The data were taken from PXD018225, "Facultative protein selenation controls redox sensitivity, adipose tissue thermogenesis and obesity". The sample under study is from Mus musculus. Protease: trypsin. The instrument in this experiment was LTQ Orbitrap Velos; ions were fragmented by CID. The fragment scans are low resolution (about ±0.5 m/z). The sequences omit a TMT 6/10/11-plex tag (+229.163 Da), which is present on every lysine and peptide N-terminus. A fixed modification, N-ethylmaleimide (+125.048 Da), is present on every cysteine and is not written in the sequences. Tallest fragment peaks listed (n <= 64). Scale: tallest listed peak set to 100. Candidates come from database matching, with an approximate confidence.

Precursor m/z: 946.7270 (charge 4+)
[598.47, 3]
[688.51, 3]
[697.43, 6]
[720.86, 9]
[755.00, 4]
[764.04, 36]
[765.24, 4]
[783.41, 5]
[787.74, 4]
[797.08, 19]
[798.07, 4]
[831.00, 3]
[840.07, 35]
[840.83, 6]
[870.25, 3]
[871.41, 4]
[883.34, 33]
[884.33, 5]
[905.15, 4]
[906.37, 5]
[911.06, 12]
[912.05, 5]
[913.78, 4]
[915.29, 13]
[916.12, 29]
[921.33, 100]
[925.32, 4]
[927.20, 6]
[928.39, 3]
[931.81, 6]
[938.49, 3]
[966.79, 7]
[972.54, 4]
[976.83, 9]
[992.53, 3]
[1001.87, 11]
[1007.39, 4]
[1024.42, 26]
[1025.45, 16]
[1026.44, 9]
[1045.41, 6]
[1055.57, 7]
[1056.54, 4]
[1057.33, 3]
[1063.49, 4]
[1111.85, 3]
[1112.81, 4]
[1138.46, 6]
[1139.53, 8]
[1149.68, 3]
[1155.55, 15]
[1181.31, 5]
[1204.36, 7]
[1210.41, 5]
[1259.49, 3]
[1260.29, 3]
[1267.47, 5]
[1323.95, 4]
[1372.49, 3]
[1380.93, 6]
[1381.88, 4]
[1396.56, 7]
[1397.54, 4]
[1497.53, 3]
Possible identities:
#1 FYIEGSEPGKQGTVHAEVEENPGSGQFEFR [confident]
Mods: only the fixed ones
Error: +5.5 ppm
Share of listed intensity explained: 31%
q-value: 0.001
Source protein: Mitochondrial import inner membrane translocase subunit Tim21 (Timm21, Q8CCM6)
Taxon: Mus musculus
Observed mass: 3782.879 Da
Residues whose order the peaks leave open: F1-E7, P8-A16, P22-S24, G25-R30
Interpreted peaks:
[598.47, 3] (unassigned)
[688.51, 3] (unassigned)
[697.43, 6] (unassigned)
[720.86, 9] (b(16) 3+)
[755.00, 4] (unassigned)
[764.04, 36] (b(17) 3+)
[765.24, 4] (unassigned)
[783.41, 5] (y(6))
[787.74, 4] (unassigned)
[797.08, 19] (b(18) 3+)
[798.07, 4] (unassigned)
[831.00, 3] (unassigned)
[840.07, 35] (b(19) 3+)
[840.83, 6] (unassigned)
[870.25, 3] (unassigned)
[871.41, 4] (unassigned)
[883.34, 33] (unassigned)
[884.33, 5] (unassigned)
[905.15, 4] (unassigned)
[906.37, 5] (unassigned)
[911.06, 12] (unassigned)
[912.05, 5] (unassigned)
[913.78, 4] (unassigned)
[915.29, 13] (unassigned)
[916.12, 29] (unassigned)
[921.33, 100] (unassigned)
[925.32, 4] (unassigned)
[927.20, 6] (unassigned)
[928.39, 3] (unassigned)
[931.81, 6] (unassigned)
[938.49, 3] (unassigned)
[966.79, 7] (unassigned)
[972.54, 4] (unassigned)
[976.83, 9] (unassigned)
[992.53, 3] (unassigned)
[1001.87, 11] (unassigned)
[1007.39, 4] (y(9)-NH3)
[1024.42, 26] (y(9))
[1025.45, 16] (y(9) isotope)
[1026.44, 9] (unassigned)
[1045.41, 6] (unassigned)
[1055.57, 7] (b(7))
[1056.54, 4] (b(7) isotope)
[1057.33, 3] (unassigned)
[1063.49, 4] (unassigned)
[1111.85, 3] (unassigned)
[1112.81, 4] (unassigned)
[1138.46, 6] (y(10))
[1139.53, 8] (unassigned)
[1149.68, 3] (unassigned)
[1155.55, 15] (unassigned)
[1181.31, 5] (unassigned)
[1204.36, 7] (unassigned)
[1210.41, 5] (unassigned)
[1259.49, 3] (unassigned)
[1260.29, 3] (unassigned)
[1267.47, 5] (y(11))
[1323.95, 4] (unassigned)
[1372.49, 3] (unassigned)
[1380.93, 6] (unassigned)
[1381.88, 4] (unassigned)
[1396.56, 7] (y(12))
[1397.54, 4] (y(12) isotope)
[1497.53, 3] (unassigned)